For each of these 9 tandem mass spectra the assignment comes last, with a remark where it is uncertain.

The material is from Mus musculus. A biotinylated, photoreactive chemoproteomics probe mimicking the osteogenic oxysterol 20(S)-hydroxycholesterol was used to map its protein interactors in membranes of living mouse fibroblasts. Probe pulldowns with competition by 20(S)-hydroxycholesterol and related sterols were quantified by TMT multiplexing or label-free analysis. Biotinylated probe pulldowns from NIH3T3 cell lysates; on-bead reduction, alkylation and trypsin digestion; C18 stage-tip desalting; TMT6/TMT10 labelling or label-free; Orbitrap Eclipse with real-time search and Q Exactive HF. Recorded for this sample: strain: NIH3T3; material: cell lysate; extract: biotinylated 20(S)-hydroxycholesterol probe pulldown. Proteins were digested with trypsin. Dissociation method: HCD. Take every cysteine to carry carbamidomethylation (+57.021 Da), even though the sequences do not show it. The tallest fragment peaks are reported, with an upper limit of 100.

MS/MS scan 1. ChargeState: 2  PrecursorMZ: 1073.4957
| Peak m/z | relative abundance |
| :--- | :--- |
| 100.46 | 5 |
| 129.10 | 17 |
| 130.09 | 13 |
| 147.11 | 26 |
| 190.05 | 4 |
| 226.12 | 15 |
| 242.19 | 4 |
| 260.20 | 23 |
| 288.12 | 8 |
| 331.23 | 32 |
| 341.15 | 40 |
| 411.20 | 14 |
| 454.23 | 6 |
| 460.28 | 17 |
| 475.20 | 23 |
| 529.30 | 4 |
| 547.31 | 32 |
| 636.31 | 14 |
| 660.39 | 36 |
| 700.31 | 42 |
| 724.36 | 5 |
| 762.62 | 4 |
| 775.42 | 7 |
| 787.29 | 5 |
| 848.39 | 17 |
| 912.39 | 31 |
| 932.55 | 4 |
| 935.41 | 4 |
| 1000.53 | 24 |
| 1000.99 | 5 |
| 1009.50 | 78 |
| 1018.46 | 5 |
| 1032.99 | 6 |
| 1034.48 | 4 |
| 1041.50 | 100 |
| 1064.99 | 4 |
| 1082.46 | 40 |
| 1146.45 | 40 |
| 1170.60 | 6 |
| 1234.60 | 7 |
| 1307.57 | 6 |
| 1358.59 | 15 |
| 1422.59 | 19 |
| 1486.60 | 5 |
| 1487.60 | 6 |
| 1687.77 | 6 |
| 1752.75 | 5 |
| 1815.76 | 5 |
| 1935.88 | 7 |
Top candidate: [Acetyl]-M[Oxidation]ERPQPDSM[Oxidation]PQDLSEALK
Confidence: 99%
Annotated peaks: 147.11 y1; 260.20 y2; 331.23 y3; 460.28 y4; 547.31 y5; 660.39 y6; 775.42 y7; 1000.53 y9; 1234.60 y11; 190.05 b1; 475.20 b3; 700.31 b5; 912.39 b7; 1146.45 b9; 1486.60 b12; 1815.76 b15; 129.10 y1-H2O; 130.09 y1-NH3; 242.19 y2-H2O; 529.30 y5-H2O; 1170.60 y11-CH4SO; 411.20 b3-CH4SO; 636.31 b5-CH4SO; 848.39 b7-CH4SO; 1082.46 b9-CH4SO; 1307.57 b11-CH4SO; 1422.59 b12-CH4SO; 1935.88 b17-CH4SO; 1041.50 p-CH4SO++; 1064.99 p-NH3++; 226.12 int(PQ); 288.12 int(SEA); 341.15 int(QPD); 454.23 int(PQDL); 1487.60 b12 isotope

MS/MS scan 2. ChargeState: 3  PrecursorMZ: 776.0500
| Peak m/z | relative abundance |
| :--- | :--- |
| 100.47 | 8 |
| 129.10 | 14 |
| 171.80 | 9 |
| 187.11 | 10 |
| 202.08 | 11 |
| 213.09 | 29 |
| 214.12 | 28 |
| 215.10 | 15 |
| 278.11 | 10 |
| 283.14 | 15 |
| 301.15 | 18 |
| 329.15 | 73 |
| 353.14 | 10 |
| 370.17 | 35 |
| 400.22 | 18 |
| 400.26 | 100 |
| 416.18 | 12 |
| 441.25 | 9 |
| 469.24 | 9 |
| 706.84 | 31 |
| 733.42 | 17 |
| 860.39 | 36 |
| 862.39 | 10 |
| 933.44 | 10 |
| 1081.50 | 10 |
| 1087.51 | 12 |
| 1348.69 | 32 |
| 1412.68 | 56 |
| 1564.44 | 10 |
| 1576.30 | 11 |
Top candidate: GGVDVSGGVSVPDINLGEGHM[Oxidation]SVK
Confidence: 60%
Annotated peaks: 860.39 y8; 1087.51 y10; 1412.68 y13; 706.84 y13++; 214.12 b3; 329.15 b4; 129.10 y1-H2O; 1348.69 y13-CH4SO; 301.15 a4; 202.08 int(SGG)

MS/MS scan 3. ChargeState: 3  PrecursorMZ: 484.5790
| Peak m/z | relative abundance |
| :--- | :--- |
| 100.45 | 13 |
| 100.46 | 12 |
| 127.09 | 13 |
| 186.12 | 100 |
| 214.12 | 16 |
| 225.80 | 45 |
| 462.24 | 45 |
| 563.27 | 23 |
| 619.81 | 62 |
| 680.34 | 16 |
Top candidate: NVLSDSRPASYSR
Confidence: 90%
Annotated peaks: 680.34 y6; 462.24 y8++; 563.27 y10++; 619.81 y11++; 214.12 b2; 186.12 a2

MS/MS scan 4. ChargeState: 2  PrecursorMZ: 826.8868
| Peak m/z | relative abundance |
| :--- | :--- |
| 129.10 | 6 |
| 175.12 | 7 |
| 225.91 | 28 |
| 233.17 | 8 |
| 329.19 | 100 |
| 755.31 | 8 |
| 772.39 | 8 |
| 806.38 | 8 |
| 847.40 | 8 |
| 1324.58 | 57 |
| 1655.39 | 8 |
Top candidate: IFRDGEEAGAYDGPR
Confidence: 60%
Annotated peaks: 175.12 y1; 329.19 y3; 806.38 y8; 847.40 b7; 1324.58 b12; 233.17 a2

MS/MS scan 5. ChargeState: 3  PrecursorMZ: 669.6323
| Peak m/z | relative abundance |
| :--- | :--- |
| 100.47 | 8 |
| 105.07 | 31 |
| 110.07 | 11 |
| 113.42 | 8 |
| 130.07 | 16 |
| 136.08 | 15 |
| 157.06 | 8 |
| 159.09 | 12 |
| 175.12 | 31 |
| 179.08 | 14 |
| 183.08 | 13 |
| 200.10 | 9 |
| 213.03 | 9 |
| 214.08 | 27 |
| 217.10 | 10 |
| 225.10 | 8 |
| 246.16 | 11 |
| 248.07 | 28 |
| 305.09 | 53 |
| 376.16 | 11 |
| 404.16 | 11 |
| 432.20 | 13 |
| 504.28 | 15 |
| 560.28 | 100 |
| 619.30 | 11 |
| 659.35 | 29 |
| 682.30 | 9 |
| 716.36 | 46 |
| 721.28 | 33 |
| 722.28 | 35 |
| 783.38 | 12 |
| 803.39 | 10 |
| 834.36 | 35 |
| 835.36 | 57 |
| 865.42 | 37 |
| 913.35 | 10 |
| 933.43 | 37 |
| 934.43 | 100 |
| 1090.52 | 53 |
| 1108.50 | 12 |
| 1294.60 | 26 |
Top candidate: AQSSAMHSVSSMSPDTEVR
Confidence: 99%
Annotated peaks: 175.12 y1; 504.28 y4; 619.30 y5; 716.36 y6; 803.39 y7; 934.43 y8; 1108.50 y10; 1294.60 y12; 200.10 b2; 183.08 b2-NH3; 110.07 H immonium

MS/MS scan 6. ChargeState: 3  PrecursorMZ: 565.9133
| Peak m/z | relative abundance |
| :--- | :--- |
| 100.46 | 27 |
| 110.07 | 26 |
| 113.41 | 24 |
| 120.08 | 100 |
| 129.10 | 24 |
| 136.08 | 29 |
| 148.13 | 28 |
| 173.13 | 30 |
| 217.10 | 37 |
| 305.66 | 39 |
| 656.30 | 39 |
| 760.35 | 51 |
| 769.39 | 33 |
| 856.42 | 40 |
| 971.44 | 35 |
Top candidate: M[Oxidation]SQSQFDSLEDHQK
Confidence: 90%
Annotated peaks: 656.30 y5; 769.39 y6; 856.42 y7; 971.44 y8; 129.10 y1-H2O; 110.07 H immonium; 120.08 F immonium

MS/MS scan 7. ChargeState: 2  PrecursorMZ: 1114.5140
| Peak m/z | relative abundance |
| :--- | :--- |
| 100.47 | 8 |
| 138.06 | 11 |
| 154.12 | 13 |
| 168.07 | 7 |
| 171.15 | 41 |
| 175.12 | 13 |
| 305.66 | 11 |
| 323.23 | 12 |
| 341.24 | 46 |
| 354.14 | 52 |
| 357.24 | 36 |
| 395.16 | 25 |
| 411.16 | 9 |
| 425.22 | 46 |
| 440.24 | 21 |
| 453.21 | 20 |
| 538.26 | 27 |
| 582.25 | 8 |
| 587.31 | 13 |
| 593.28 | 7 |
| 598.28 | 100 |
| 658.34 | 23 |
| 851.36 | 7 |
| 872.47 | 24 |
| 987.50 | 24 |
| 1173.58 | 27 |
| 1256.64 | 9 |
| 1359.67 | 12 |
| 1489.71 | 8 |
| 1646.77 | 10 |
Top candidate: [Gln->pyro-Glu]-QGAGGVEGTEWWDTLAFHQR
Confidence: 99%
Annotated peaks: 175.12 y1; 440.24 y3; 587.31 y4; 658.34 y5; 872.47 y7; 987.50 y8; 1173.58 y9; 1359.67 y10; 1646.77 y13; 354.14 b5; 453.21 b6; 582.25 b7; 851.36 b10-H2O; 425.22 a6

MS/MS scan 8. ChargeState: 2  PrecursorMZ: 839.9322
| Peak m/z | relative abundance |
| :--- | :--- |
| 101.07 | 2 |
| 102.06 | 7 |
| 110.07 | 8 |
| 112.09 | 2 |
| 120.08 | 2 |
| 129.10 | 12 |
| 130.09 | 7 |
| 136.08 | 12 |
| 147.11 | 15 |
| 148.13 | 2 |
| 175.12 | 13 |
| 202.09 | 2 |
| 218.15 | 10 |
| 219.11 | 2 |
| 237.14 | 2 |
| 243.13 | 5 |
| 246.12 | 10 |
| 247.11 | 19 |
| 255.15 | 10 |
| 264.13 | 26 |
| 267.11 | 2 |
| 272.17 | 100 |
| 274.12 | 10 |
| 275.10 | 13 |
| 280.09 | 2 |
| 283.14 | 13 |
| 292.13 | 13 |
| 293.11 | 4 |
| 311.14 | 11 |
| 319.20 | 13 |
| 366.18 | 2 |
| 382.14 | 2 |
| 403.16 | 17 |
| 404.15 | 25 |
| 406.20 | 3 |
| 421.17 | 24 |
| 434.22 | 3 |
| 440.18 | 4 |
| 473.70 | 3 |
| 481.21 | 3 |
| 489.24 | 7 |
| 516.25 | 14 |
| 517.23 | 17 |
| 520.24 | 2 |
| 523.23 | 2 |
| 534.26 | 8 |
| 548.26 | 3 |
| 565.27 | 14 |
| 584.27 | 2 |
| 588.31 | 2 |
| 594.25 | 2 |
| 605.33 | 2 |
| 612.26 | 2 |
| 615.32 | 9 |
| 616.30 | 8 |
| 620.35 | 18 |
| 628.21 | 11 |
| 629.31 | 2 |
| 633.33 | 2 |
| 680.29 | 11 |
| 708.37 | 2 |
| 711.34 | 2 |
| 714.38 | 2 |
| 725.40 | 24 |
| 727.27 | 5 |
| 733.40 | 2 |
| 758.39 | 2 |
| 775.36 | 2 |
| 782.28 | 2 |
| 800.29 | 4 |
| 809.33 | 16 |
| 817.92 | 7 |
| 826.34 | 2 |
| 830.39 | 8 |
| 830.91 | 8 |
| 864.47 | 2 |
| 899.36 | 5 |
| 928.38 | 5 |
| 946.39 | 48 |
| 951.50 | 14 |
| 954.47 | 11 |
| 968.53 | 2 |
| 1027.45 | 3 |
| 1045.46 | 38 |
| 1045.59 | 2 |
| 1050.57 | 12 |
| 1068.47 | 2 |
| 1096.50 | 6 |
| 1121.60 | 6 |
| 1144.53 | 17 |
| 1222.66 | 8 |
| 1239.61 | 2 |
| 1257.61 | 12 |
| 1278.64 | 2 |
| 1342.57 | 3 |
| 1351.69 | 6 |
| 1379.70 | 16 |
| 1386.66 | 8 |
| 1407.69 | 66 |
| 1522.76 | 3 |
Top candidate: YFETAVSRPGLGEPR
Confidence: 99%
Annotated peaks: 175.12 y1; 272.17 y2; 725.40 y7; 968.53 y9; 620.35 y12++; 311.14 b2; 440.18 b3; 711.34 b6; 954.47 b8; 1278.64 b12; 1407.69 b13; 255.15 y2-NH3; 708.37 y7-NH3; 864.47 y8-NH3; 951.50 y9-NH3; 1050.57 y10-NH3; 1121.60 y11-NH3; 1222.66 y12-NH3; 1351.69 y13-NH3; 594.25 b5-H2O; 283.14 a2; 1379.70 a13; 102.06 E immonium; 112.09 R-NH3 immonium; 120.08 F immonium; 136.08 Y immonium

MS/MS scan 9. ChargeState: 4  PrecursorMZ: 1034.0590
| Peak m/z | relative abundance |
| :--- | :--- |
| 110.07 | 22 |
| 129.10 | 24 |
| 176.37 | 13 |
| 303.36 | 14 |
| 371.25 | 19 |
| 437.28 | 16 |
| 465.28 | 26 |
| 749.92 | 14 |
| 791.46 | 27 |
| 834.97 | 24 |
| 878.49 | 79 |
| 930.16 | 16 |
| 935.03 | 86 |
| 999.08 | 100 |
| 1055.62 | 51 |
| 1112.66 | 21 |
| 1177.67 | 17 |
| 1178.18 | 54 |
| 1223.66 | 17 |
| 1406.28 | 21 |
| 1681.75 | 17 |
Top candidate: IITHPNFNGNTLDNDIMLIKLSSPATLNSRVATVSLPR
Confidence: 60%
Annotated peaks: 791.46 y15++; 834.97 y16++; 878.49 y17++; 935.03 y18++; 999.08 y19++; 1055.62 y20++; 1177.67 y22++; 1406.28 y26++; 1223.66 y34+++; 465.28 b4; 437.28 a4; 110.07 H immonium